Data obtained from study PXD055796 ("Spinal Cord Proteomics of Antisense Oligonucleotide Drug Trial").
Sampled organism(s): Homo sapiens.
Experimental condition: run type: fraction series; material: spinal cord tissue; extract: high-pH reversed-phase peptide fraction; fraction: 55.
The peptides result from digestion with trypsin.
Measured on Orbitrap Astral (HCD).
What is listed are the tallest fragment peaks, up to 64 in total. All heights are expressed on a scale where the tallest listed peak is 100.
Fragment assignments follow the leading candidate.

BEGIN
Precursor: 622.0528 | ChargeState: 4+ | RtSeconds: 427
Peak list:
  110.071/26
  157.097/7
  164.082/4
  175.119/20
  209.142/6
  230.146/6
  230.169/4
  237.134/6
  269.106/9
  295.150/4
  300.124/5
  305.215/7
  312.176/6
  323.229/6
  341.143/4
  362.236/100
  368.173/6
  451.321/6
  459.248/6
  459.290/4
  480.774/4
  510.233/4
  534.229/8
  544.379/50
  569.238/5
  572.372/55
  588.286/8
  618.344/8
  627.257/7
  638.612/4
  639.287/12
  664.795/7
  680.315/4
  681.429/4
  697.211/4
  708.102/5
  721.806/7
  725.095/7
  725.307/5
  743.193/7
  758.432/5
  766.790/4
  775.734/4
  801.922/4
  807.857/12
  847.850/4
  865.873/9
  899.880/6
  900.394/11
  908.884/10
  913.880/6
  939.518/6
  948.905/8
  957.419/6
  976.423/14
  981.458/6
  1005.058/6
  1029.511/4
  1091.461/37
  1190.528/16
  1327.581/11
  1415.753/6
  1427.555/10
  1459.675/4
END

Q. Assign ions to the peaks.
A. 175.119 y1 +R, 312.176 y2 +H, 459.248 y3 +F, 588.286 y4 +E, 976.423 y7 +EC[+57.0215]V, 1091.461 y8 +D, 1190.528 y9 +V, 1327.581 y10 +H, 807.857 y13++ +GVM, 908.884 y15++ +SN[+0.9840], 957.419 y16++ +P, 638.612 y16+++, 362.236 b1 +[+304.2071]-G, 459.290 b2 +P, 572.372 b3 +L, 295.150 y2-NH3, 899.880 y15-H2O++, 948.905 y16-NH3++, 544.379 a3, 157.097 GV internal, 237.134 HV internal, 269.106 MH internal, 368.173 VMH internal, 110.071 H immonium, 305.215 tag ion

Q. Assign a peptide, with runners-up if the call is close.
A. [+304.2071]-GPLPSN[+0.9840]GVMHVDEC[+57.0215]VEFHR
Probability: 98%

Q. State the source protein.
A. Cytoplasmic FMR1-interacting protein 1 (CYFIP1, Q7L576), residues 1111 to 1129.